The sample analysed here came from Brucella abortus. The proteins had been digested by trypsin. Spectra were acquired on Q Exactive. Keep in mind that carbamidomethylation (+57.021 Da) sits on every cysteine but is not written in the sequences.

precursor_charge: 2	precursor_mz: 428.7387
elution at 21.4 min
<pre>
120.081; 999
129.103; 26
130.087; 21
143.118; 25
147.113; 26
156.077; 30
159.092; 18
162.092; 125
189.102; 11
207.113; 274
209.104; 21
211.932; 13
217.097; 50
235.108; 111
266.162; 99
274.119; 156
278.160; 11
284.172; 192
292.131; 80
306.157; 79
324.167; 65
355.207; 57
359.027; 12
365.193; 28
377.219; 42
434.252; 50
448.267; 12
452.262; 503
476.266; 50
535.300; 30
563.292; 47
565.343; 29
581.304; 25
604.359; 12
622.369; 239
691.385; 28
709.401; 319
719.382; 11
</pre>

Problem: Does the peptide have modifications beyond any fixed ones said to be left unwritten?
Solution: None.

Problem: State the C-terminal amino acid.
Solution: Lysine (K).

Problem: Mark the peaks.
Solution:
mz,ion
147.113,y1 +K
284.172,y2 +H
355.207,y3 +A
452.262,y4 +P
565.343,y5 +L
622.369,y6 +G
709.401,y7 +S
235.108,b2 +FS
292.131,b3 +G
129.103,y1-H2O
130.087,y1-NH3
266.162,y2-H2O
434.252,y4-H2O
691.385,y7-H2O
217.097,b2-H2O
274.119,b3-H2O
207.113,a2
209.104,internal AH
306.157,internal PAH
120.081,imm F

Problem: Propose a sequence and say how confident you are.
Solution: FSGLPAHK [firm]

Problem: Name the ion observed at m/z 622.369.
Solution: m/z 622.369 is y6: the last 6 residues (GLPAHK), charge 1+.

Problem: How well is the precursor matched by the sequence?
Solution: Since the calculated m/z is 428.7374, the error works out to +3.0 ppm.

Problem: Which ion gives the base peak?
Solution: The identity of the m/z 120.081 peak is imm F: the immonium ion of phenylalanine.